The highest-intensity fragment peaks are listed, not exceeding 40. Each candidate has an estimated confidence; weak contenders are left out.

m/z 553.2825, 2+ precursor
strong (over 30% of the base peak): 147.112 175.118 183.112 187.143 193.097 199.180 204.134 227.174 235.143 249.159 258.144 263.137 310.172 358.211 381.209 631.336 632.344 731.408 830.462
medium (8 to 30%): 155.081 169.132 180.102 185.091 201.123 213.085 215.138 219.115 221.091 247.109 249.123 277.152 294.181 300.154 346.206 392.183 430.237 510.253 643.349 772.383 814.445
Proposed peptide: GYIYVEAYK
Posterior probability: 0.99
Modifications: none; Chemical formula: C54H76N10O15; Precursor mass error: +1.2 ppm; Share of listed intensity explained: 27%; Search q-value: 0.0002; Source protein: Transcription elongation factor SPT5 (SUPT5H, O00267); Position in protein: 223-231; Taxon: Homo sapiens; Neutral mass: 1104.550 Da; Order not fixed by the main ion series: G1-Y2, Y4-V5
Assignments: 147.112 [y1], 310.172 [y2], 381.209 [y3], 510.253 [y4], 772.383 [y6], 221.091 [b2], 193.097 [a2], 300.154 [internal VEA], 392.183 [internal YVE]

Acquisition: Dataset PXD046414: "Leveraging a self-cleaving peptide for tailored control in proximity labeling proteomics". Organism: Homo sapiens. Proteins were cut into peptides with trypsin. MS used: Q Exactive HF. These are deconvoluted peaks, so an ion of higher charge, the precursor included, can appear at its 1+ m/z.